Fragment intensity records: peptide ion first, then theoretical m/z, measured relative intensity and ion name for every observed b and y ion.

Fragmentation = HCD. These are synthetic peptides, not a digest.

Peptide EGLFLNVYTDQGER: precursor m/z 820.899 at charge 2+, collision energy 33
-----
175.119/10% <y1>
187.071/23% <b2>
300.155/38% <b3>
304.162/1% <y2>
361.183/8% <y3>
447.224/11% <b4>
489.242/39% <y4>
560.308/3% <b5>
604.269/11% <y5>
674.351/2% <b6>
705.316/32% <y6>
773.419/3% <b7>
868.380/100% <y7>
967.448/39% <y8>
1081.491/87% <y9>
1194.575/46% <y10>
1341.643/17% <y11>
-----

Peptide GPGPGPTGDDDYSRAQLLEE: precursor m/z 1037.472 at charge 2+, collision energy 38
-----
148.060/11% <y1>
155.081/100% <b2>
212.103/60% <b3>
277.103/6% <y2>
309.156/26% <b4>
366.177/40% <b5>
858.468/8% <y7>
931.924/6% <y17^2>
945.500/21% <y8>
1108.563/92% <y9>
1223.590/58% <y10>
1338.617/91% <y11>
1453.644/32% <y12>
1510.666/39% <y13>
1611.713/21% <y14>
1708.766/15% <y15>
1765.787/15% <y16>
-----

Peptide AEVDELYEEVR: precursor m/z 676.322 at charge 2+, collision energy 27
-----
175.119/9% <y1>
201.087/94% <b2>
274.187/13% <y2>
300.155/12% <b3>
348.172/1% <y5^2>
403.230/13% <y3>
415.182/9% <b4>
469.235/1% <y7^2>
526.748/1% <y8^2>
532.273/31% <y4>
544.225/9% <b5>
576.283/6% <y9^2>
640.804/1% <y10^2>
657.309/5% <b6>
695.336/86% <y5>
808.420/51% <y6>
820.372/1% <b7>
937.463/40% <y7>
949.415/1% <b8>
1052.490/100% <y8>
1078.458/1% <b9>
1151.558/58% <y9>
1280.600/1% <y10>
-----

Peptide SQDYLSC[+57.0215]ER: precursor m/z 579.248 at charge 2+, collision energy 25
-----
175.119/4% <y1>
216.098/50% <b2>
304.162/3% <y2>
331.125/30% <b3>
464.192/10% <y3>
471.703/1% <y7^2>
494.188/11% <b4>
535.732/3% <y8^2>
551.224/59% <y4>
607.272/8% <b5>
664.308/40% <y5>
694.304/2% <b6>
827.372/33% <y6>
942.399/100% <y7>
-----

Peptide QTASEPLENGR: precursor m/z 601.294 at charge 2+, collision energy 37
-----
175.119/5% <y1>
230.114/9% <b2>
232.140/4% <y2>
301.151/2% <b3>
343.185/7% <y6^2>
346.183/16% <y3>
388.183/1% <b4>
475.226/12% <y4>
517.225/1% <b5>
588.310/10% <y5>
685.363/100% <y6>
814.405/9% <y7>
901.437/22% <y8>
972.474/29% <y9>
1073.522/6% <y10>
-----

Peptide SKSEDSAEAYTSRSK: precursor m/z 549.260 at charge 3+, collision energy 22
-----
216.134/15% <b2>
234.145/1% <y2>
289.666/1% <y5^2>
303.166/1% <b3>
371.198/3% <y6^2>
406.717/7% <y7^2>
417.677/3% <b8^2>
453.196/3% <b9^2>
471.238/1% <y8^2>
477.278/3% <y4>
534.728/1% <b10^2>
547.236/3% <b5>
550.273/6% <y10^2>
578.326/10% <y5>
607.786/4% <y11^2>
672.307/5% <y12^2>
705.305/1% <b7>
706.818/3% <b13^2>
715.823/100% <y13^2>
741.389/6% <y6>
750.334/1% <b14^2>
812.426/3% <y7>
834.348/4% <b8>
905.385/7% <b9>
941.469/1% <y8>
-----

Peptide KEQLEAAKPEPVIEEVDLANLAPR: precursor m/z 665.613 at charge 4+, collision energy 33
-----
175.119/16% <y1>
272.172/45% <y2>
285.672/3% <y5^2>
343.209/68% <y3>
440.910/3% <b12^3>
456.293/37% <y4>
499.287/3% <b4>
521.619/3% <b14^3>
570.336/100% <y5>
628.330/2% <b5>
641.373/76% <y6>
654.362/2% <y18^3>
660.862/11% <b12^2>
717.404/32% <b13^2>
754.457/18% <y7>
770.404/8% <b7>
781.925/32% <b14^2>
832.946/4% <y15^2>
846.446/45% <b15^2>
869.484/53% <y8>
895.980/6% <b16^2>
953.494/65% <b17^2>
968.552/4% <y9>
1010.036/5% <b18^2>
1045.554/5% <b19^2>
1097.595/3% <y10>
1102.576/4% <b20^2>
-----

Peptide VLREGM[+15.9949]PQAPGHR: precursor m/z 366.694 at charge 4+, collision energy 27
-----
156.593/3% <y2^2>
175.119/13% <y1>
213.160/3% <b2>
233.630/27% <y4^2>
254.805/9% <y7^3>
269.148/3% <y5^2>
278.166/1% <b5^2>
312.178/8% <y2>
333.178/1% <y6^2>
351.684/6% <b6^2>
369.199/24% <y3>
369.261/2% <b3>
381.704/27% <y7^2>
400.210/1% <b7^2>
417.872/1% <y11^3>
455.567/3% <y12^3>
464.239/3% <b8^2>
466.252/100% <y4>
498.303/1% <b4>
499.758/1% <b9^2>
537.289/47% <y5>
555.325/17% <b5>
665.348/12% <y6>
702.360/18% <b6>
762.401/3% <y7>
-----

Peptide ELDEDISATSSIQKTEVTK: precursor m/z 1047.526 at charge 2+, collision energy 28
-----
147.113/15% <y1>
243.134/5% <b2>
248.160/36% <y2>
347.229/28% <y3>
358.161/5% <b3>
476.271/9% <y4>
487.203/7% <b4>
577.319/19% <y5>
602.230/61% <b5>
690.372/19% <y13^2>
705.414/20% <y6>
715.314/26% <b6>
746.914/35% <y14^2>
804.428/17% <y15^2>
833.473/27% <y7>
868.949/50% <y16^2>
926.463/35% <y17^2>
946.557/14% <y8>
974.473/18% <b18^2>
983.005/8% <y18^2>
1033.589/21% <y9>
1120.621/41% <y10>
1221.668/50% <y11>
1292.706/35% <y12>
1379.738/100% <y13>
1492.822/9% <y14>
-----

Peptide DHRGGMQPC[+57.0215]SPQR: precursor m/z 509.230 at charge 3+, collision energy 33
-----
175.119/8% <y1>
200.619/3% <y3^2>
205.101/1% <b3^2>
233.611/1% <b4^2>
244.135/1% <y4^2>
253.093/5% <b2>
262.122/6% <b5^2>
303.178/2% <y2>
327.642/12% <b6^2>
372.677/36% <y6^2>
391.672/41% <b7^2>
400.230/23% <y3>
409.194/2% <b3>
440.198/5% <b8^2>
487.262/35% <y4>
520.213/1% <b9^2>
523.237/7% <b5>
612.256/1% <b11^2>
637.298/6% <y11^2>
647.293/28% <y5>
654.278/32% <b6>
744.346/100% <y6>
782.336/29% <b7>
872.404/2% <y7>
1126.452/1% <b10>
-----

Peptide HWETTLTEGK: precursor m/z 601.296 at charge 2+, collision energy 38
-----
147.113/35% <y1>
204.134/97% <y2>
324.146/100% <b2>
333.177/27% <y3>
434.225/55% <y4>
453.188/15% <b3>
547.309/17% <y5>
554.236/9% <b4>
648.356/14% <y6>
655.283/24% <b5>
749.404/18% <y7>
768.367/11% <b6>
869.415/2% <b7>
878.447/27% <y8>
1064.526/25% <y9>
-----